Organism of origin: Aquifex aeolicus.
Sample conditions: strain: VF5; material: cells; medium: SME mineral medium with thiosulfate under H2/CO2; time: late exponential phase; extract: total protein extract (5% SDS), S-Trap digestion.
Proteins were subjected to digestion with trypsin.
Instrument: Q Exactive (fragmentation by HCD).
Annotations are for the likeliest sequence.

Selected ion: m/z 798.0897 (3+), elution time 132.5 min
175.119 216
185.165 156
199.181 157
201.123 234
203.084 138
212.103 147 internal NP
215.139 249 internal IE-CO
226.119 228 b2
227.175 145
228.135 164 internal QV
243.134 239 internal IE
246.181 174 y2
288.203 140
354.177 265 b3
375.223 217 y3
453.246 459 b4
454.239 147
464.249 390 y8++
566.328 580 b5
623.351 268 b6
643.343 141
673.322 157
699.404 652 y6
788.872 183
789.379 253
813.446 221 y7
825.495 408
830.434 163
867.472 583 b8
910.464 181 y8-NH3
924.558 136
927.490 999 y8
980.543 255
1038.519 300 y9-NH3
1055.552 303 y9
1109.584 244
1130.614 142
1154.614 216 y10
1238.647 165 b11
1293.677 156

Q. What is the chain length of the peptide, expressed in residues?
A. 21 residues.

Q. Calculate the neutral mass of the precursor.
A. 2391.247 Da, calculated as (m/z − 1.00728) × 3.

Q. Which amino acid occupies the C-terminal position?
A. Lysine (K).

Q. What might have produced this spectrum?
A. PQQVLGPFIEEVQNNPNIEVK
Reliability: high, 99%

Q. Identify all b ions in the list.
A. b2, b3, b4, b5, b6, b8 and b11.

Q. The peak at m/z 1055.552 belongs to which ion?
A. Identity of m/z 1055.552: y9 - the last 9 residues (QNNPNIEVK), charge 1+.

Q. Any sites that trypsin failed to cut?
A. None were missed.

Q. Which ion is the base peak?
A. m/z 927.490 is identified as y8, representing the last 8 residues (NNPNIEVK), charge 1+.